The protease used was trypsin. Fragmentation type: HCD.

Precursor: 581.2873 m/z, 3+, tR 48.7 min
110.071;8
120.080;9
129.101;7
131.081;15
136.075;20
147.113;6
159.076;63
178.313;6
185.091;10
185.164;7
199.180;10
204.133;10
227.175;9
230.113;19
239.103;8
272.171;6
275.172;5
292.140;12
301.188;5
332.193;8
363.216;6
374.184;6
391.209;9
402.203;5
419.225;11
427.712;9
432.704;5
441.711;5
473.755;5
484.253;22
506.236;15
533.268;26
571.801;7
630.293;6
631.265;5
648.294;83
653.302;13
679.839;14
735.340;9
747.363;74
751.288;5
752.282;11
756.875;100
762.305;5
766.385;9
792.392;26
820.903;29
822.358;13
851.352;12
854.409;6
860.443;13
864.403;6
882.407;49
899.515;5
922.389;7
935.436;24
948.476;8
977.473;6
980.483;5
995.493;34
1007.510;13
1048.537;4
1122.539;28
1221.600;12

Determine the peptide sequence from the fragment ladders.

The precursor sits at m/z 581.2873 with charge 3+, so the neutral mass is 1740.840 Da.

y series, read from the C-terminus, beginning at water plus a proton (19.018):
y1 147.113: +128.095 = K
y2 204.133: +57.020 = G
y3 275.172: +71.039 = A
y4 332.193: +57.021 = G
y5 419.225: +87.032 = S
y6 533.268: +114.043 = N
y7 648.294: +115.026 = D
y8 747.363: +99.069 = V
y9 860.443: +113.080 = L/I
y10 1007.510: +147.067 = F
y11 1122.539: +115.029 = D
y12 1221.600: +99.061 = V
Remainder from the last y ion to MH+: 520.25 = a stretch of undetermined residues

Reading the b ions from the N-terminus, with a proton (1.007) as the start:
b2 159.076: +158.069 = a mass that would fit A + S, or G + T
b3 230.113: +71.037 = A
b(n) 735.340: +505.227 = a stretch of undetermined residues
b(n) 882.407: +147.067 = F
b(n) 995.493: +113.086 = L/I

Joining the ladders at b 230.113 and y 1221.600: 291.14 = a mass that would fit K + Y, or Q + Y

Combined: [gap 158.069]A[gap 291.14]VDFLVDNSGAGK. These steps give only the mass of each gap. L stands for leucine or isoleucine, which have the same mass.

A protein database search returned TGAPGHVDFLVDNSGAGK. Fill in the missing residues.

158.069 Da is TG, whose residues add up to 158.069.
291.14 Da is PGH, whose residues add up to 291.133.
The whole peptide comes to 1740.843 Da, against 1740.840 measured.

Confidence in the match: 99%
Interpreted peaks: 110.071 is H immonium, 120.080 is F immonium, 129.101 is y1-18, 131.081 is a2, 147.113 is y1, 159.076 is b2, 204.133 is y2, 230.113 is b3, 275.172 is y3, 292.140 is internal PGH, 332.193 is y4, 374.184 is y8^2, 391.209 is internal PGHV, 419.225 is y5, 432.704 is b9-18^2, 441.711 is b9^2, 506.236 is internal PGHVD, 533.268 is y6, 631.265 is y7-17, 648.294 is y7, 653.302 is internal PGHVDF, 679.839 is y13^2, 735.340 is b8, 747.363 is y8, 756.875 is y15^2, 792.392 is y16^2, 820.903 is y17^2, 854.409 is a9, 860.443 is y9, 864.403 is b9-18, 882.407 is b9, 977.473 is b10-18, 995.493 is b10, 1007.510 is y10, 1122.539 is y11, 1221.600 is y12